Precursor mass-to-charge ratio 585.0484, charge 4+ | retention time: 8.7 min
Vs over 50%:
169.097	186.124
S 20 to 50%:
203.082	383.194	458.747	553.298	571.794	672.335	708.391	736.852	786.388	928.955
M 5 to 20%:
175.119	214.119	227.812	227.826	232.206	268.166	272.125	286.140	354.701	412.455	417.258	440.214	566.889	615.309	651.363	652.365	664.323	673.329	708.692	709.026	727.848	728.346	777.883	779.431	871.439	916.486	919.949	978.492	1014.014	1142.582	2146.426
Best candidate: NVPAVDGIVENSPEHAGPHGGKR
Posterior probability: 99%
PTMs: none; Monoisotopic mass: 2336.1622 Da; Precursor error: +1.0 ppm; Bonds covered: 16 of 22; From protein: nitrite reductase (cytochrome; ammonia-forming) (FH034_10460, A0A5C4YDG5); Residues: 101-123; Taxon: Campylobacter jejuni; Observed mass: 2336.164 Da; Residues whose order the peaks leave open: N1-V2, G7-I8, P13-E14, P18-H19, G20-K22
Peak annotations: 169.097 internal PA; 175.119 y1; 186.124 a2; 214.119 b2; 268.166 internal VPA; 272.125 internal VDG; 286.140 internal AVD; 354.701 y7^2; 383.194 internal PAVD; 417.258 y4; 440.214 internal PAVDG; 458.747 y9^2; 553.298 internal PAVDGI; 571.794 y11^2; 615.309 y12^2; 651.363 y6; 672.335 y13^2; 708.391 y7; 708.692 y21^3; 709.026 y21^3 isotope; 727.848 y14-H2O^2; 728.346 y14-NH3^2; 736.852 y14^2; 777.883 y15-NH3^2; 779.431 y8; 786.388 y15^2; 871.439 y17^2; 916.486 y9; 919.949 y18-H2O^2; 928.955 y18^2; 978.492 y19^2; 1014.014 y20^2; 1142.582 y11

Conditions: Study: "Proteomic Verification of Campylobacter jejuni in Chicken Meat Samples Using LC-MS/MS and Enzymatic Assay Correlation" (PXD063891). The sample was taken from Campylobacter jejuni. Proteolytic enzyme: trypsin. MS/MS acquired on Orbitrap Exploris 240.